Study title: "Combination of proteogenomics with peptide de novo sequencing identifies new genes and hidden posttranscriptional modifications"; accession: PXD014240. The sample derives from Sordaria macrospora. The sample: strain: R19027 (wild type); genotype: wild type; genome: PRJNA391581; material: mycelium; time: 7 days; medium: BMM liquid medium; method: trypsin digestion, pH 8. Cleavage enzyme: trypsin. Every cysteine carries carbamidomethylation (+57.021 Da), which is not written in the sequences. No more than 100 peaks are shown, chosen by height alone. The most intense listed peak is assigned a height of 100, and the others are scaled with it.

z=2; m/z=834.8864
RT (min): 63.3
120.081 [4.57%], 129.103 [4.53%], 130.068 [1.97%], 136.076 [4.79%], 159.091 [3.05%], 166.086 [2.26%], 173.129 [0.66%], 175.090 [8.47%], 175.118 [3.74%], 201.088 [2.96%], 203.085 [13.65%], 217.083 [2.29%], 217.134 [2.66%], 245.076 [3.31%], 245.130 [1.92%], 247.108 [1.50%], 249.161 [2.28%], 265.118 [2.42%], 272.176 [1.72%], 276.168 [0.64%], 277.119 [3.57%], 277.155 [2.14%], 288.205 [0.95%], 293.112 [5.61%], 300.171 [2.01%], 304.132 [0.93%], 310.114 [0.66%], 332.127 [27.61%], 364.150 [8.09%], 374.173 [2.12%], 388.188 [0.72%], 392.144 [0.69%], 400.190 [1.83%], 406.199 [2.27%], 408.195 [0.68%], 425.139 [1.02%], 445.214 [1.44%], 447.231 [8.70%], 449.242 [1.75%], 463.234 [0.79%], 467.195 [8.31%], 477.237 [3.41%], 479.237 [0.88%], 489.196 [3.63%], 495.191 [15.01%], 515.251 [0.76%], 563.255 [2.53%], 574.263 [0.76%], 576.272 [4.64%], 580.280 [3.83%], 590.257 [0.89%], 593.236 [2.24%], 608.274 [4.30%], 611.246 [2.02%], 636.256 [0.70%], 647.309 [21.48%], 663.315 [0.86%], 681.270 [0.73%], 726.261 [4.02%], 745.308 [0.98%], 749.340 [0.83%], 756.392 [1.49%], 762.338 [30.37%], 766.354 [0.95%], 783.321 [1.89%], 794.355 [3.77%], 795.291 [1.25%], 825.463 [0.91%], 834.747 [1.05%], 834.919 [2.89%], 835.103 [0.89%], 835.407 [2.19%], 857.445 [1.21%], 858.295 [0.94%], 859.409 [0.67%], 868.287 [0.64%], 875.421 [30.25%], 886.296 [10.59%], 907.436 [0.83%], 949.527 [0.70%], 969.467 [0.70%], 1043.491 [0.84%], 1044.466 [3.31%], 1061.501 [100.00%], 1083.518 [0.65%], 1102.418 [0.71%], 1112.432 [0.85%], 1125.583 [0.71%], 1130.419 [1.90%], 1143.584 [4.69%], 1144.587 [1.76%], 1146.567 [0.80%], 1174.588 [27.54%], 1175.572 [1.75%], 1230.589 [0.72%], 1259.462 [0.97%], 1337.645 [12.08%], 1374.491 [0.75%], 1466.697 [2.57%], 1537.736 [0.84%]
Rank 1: MAEYIWIDAEGNTR
Confidence: 99%
Mods: none
Precursor mass error: -1.9 ppm
Matched intensity: 78%
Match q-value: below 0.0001
Taxon: Sordaria macrospora
Neutral mass: 1667.758 Da
Termini: one end was not made by the enzyme
Order taken from the database: G11-N12
Assignments: imm. Y (136.076), imm. W (159.091), a2+ (175.090), y1+ (175.118), int. AE (201.088), b2+ (203.085), int. YI-CO (249.161), int. EY-CO (265.118), int. IW-CO (272.176), y2+ (276.168), int. YI (277.155), int. EY (293.112), int. IW (300.171), a3+ (304.132), b3+ (332.127), int. AEY (364.150), int. EYI-H2O (388.188), int. EYI (406.199), y4+ (447.231), int. YIW (463.234), a4+ (467.195), int. AEYI (477.237), b4+ (495.191), y5+ (576.272), a5+ (580.280), b5+ (608.274), y6+ (647.309), y7-NH3+ (745.308), y7+ (762.338), a6+ (766.354), b6+ (794.355), y8+ (875.421), b7+ (907.436), y9-H2O+ (1043.491), y9-NH3+ (1044.466), y9+ (1061.501), y10+ (1174.588), y11+ (1337.645), y12+ (1466.697), y13+ (1537.736)